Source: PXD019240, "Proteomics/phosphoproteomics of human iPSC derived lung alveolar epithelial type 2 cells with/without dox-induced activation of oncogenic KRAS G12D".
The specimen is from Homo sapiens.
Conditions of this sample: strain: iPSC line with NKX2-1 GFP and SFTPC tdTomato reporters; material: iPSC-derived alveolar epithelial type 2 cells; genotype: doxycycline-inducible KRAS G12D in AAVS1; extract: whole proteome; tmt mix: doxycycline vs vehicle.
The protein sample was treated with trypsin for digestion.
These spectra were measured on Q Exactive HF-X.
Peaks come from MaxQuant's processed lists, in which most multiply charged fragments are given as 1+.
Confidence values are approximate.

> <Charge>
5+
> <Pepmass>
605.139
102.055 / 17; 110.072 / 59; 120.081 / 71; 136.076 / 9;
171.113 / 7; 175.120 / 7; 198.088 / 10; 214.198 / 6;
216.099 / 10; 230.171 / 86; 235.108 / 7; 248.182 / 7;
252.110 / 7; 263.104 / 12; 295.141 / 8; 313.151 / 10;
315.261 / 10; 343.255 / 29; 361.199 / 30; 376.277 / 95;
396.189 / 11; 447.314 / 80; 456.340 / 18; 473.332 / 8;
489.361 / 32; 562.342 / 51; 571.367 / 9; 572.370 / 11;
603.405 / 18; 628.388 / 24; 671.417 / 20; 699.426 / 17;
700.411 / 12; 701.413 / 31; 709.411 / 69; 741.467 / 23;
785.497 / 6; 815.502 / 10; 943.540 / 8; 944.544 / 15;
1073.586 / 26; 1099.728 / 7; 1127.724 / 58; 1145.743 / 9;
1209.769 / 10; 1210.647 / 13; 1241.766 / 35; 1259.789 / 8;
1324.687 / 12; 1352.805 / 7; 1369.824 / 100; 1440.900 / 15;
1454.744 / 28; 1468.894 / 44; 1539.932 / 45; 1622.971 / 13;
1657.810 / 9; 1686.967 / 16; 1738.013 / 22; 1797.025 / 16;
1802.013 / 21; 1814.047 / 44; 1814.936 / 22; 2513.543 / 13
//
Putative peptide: (tmt)-LIGDAAK(tmt)NQVAM(ox)NPTNTVFDAK(tmt) (very high, 98%)
Formula: C124[13C]12H224N31[15N]3O40S
Theoretical neutral mass: 3020.6573 Da
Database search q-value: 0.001
Species: Homo sapiens
Observed mass: 3020.659 Da
Interpreted peaks: {"120.081": "Imm-F", "171.113": "int IG", "198.088": "int TN-18", "216.099": "int TN", "230.171": "tag ion", "235.108": "int FD-28", "263.104": "int FD", "295.141": "int NPT-18", "313.151": "int NPT", "315.261": "a1", "343.255": "b1", "376.277": "y1", "447.314": "y2", "456.340": "b2", "562.342": "y3", "628.388": "b4", "699.426": "b5", "709.411": "y4", "1099.728": "a7", "1127.724": "b7", "1241.766": "b8", "1352.805": "b9-17", "1369.824": "b9", "1440.900": "a10", "1468.894": "b10", "1539.932": "b11", "1622.971": "b12-64", "1686.967": "b12"}